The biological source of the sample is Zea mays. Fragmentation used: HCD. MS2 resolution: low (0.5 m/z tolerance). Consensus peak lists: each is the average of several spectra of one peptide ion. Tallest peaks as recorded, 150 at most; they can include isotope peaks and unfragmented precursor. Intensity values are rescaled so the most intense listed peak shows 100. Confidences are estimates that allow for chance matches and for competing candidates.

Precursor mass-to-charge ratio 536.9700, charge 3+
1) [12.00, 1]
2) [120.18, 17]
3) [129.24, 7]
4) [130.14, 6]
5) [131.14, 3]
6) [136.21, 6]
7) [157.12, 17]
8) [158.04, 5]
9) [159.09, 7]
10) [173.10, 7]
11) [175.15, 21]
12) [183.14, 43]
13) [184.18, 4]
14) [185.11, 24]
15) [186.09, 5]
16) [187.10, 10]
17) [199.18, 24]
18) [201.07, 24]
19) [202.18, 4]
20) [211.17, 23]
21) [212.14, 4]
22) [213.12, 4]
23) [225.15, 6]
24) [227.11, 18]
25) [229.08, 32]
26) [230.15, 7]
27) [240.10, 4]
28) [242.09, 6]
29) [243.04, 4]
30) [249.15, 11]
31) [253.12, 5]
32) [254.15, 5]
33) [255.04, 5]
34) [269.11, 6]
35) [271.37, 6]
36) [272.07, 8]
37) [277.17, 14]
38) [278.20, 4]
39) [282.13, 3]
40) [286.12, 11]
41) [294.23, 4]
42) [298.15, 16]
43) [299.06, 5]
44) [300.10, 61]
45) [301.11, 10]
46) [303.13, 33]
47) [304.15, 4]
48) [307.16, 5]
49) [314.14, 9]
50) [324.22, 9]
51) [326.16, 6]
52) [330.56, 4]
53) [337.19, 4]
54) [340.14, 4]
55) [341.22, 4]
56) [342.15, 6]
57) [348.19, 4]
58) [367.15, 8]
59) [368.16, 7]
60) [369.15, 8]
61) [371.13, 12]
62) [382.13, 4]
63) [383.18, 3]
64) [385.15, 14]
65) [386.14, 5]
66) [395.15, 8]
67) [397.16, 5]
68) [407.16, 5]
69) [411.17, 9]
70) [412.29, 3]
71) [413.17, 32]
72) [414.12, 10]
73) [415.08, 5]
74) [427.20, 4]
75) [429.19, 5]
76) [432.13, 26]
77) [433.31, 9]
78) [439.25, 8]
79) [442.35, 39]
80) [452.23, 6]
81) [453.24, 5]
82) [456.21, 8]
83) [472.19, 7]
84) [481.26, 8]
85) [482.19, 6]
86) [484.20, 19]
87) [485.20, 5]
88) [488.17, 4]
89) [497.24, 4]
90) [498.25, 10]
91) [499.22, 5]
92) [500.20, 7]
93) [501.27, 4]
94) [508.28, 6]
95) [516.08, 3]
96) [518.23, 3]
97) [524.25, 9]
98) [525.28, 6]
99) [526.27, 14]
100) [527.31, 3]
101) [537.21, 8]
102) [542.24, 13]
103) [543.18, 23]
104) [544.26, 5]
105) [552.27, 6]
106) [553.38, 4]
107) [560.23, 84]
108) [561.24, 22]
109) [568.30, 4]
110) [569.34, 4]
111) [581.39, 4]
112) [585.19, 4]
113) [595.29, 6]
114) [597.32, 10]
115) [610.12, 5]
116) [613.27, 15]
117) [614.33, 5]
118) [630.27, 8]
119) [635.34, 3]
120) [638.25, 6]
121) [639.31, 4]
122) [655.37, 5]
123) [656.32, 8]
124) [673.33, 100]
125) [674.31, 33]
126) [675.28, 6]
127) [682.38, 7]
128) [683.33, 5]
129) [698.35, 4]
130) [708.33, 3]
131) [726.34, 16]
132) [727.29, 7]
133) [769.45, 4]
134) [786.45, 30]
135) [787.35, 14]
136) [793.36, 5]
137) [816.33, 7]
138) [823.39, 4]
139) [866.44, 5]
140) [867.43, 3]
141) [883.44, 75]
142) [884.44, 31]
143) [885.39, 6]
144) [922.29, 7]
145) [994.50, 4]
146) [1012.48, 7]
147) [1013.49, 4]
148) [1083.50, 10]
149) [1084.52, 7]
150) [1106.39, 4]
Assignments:
175.15 y(1) +R
303.13 y(2) +Q
432.13 y(3) +E
560.23 y(4) +Q
673.33 y(5) +L
786.45 y(6) +L
883.44 y(7) +P
442.35 y(7)^2
1012.48 y(8) +E
1083.50 y(9) +A
229.08 b(2) +LD
300.10 b(3) +A
413.17 b(4) +L
526.27 b(5) +L
597.32 b(6) +A
726.34 b(7) +E
823.39 b(8) +P
157.12 y(1)-H2O
286.12 y(2)-NH3
543.18 y(4)-NH3
656.32 y(5)-NH3
282.13 b(3)-H2O
395.15 b(4)-H2O
508.28 b(5)-H2O
201.07 a(2)
385.15 a(4)
542.24 y(9)^2 or y(4)-H2O
433.31 y(3) M+1
527.31 b(5) M+1
544.26 y(4)-NH3 M+1
561.24 y(4) M+1
674.31 y(5) M+1
727.29 b(7) M+1
787.35 y(6) M+1
884.44 y(7) M+1
1013.49 y(8) M+1
1084.52 y(9) M+1
Best match: LDALLAEPLLQEQR [firm, 99%]
Chemical formula: C71H121N19O23
Theoretical neutral mass: 1607.8883 Da
From protein: Ferredoxin--nitrite reductase, chloroplastic (NIR, P17847)
Taxon: Zea mays